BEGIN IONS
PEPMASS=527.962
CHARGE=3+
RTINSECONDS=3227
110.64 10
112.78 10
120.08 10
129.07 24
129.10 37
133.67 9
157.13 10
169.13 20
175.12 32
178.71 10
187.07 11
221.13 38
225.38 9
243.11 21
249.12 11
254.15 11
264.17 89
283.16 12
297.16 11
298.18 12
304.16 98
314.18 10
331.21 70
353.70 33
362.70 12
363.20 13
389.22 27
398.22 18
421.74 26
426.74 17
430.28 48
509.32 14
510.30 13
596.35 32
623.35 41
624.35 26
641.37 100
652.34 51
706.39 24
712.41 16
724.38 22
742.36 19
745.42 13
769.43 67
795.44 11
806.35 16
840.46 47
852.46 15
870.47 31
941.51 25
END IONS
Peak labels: b6+ = 641.37; y5++ = 264.17; y3+ = 331.21; y8+ = 769.43; y4+ = 430.28; y9+ = 840.46; b6-H2O+ = 623.35; y1+ = 175.12; b9+ = 870.47; y6-NH3+ = 624.35; b10+ = 941.51; int. AG = 129.07; int. GAN = 243.11; b8-H2O++ = 398.22; b9-H2O++ = 426.74; y7+ = 712.41; b9-H2O+ = 852.46; y5-NH3+ = 510.30; b7-NH3++ = 363.20; b7-H2O++ = 362.70; b8-H2O+ = 795.44; b2+ = 187.07; int. PVG = 254.15; y3-NH3+ = 314.18
Putative peptide: EGLKNVTAGANPVGVR (0.99)
Modified residues: none; Chemical formula: C67H116N22O22; Calculated monoisotopic mass: 1580.8635 Da; Intensity explained: 57%; Bonds covered: 10 of 15; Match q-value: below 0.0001; Protein: Chaperonin GroEL (groEL, A0ABM5LTA9); Protein positions: 101-116; Measured neutral mass: 1580.864 Da

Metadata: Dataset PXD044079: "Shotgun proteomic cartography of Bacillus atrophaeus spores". The biological source of the sample is Bacillus atrophaeus ATCC 9372. Experimental condition: strain: ATCC 9372; material: spores; extract: SDS-PAGE single band, trypsin digest. The peptides come from proteins digested with trypsin. MS instrument: Q Exactive HF.